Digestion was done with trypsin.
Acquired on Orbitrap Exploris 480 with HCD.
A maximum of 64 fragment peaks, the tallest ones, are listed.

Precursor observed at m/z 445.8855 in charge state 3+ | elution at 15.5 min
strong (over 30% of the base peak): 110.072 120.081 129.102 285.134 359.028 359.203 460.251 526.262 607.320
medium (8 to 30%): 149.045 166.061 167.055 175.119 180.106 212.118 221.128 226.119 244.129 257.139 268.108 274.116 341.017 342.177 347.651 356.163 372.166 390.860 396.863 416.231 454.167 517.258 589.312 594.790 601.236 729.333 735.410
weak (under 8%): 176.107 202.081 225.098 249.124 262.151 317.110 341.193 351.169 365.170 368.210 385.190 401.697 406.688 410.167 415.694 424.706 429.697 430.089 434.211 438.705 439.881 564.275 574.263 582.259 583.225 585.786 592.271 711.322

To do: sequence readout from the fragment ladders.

The precursor at m/z 445.8855, charge 3+, has a neutral mass of 1334.635 Da.

y series (read from the C-terminus; start 19.018, water plus a proton):
y1 175.119: +156.101 = R
y2 262.151: +87.032 = S
y3 359.203: +97.052 = P
y4 460.251: +101.048 = T
y5 607.320: +147.069 = F
y6 735.410: +128.090 = K
Mass difference, last y ion to MH+: 600.23 = a gap of unknown composition

b ladder (N-terminus first), start = proton (1.007):
b2 285.134: +284.127 = tentatively F + H, order unknown
b3 372.166: +87.032 = S
b5 601.236: +229.070 = tentatively D + N, order unknown
b6 729.333: +128.097 = K

That gives <gap 284.127>S<gap 229.070>KFTPSR; these steps do not settle the rest.

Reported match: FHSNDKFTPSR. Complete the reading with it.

284.127: FH, 284.127 by calculation
229.070: ND, 229.070 by calculation
Total: 1334.637 Da calculated, 1334.635 Da from the precursor.

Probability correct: 0.99
Peak labels: 110.072 [Imm-H]; 120.081 [Imm-F]; 175.119 [y1]; 180.106 [y3++]; 202.081 [int(SN)]; 221.128 [int(FT-CO)]; 225.098 [int(HS)]; 244.129 [int(DK)]; 249.124 [int(FT)]; 257.139 [a2]; 262.151 [y2]; 285.134 [b2]; 317.110 [int(SND)]; 341.193 [y3-H2O]; 342.177 [y3-NH3]; 356.163 [b6-H2O++]; 359.203 [y3]; 365.170 [b6++]; 368.210 [y6++]; 372.166 [b3]; 396.863 [y10+++]; 429.697 [b7-H2O++]; 438.705 [b7++]; 439.881 [p-H2O+++]; 454.167 [int(HSND)]; 460.251 [y4]; 517.258 [y9-H2O++]; 526.262 [y9++]; 583.225 [b5-H2O]; 585.786 [y10-H2O++]; 589.312 [y5-H2O]; 594.790 [y10++]; 601.236 [b5]; 607.320 [y5]; 711.322 [b6-H2O]; 729.333 [b6]; 735.410 [y6]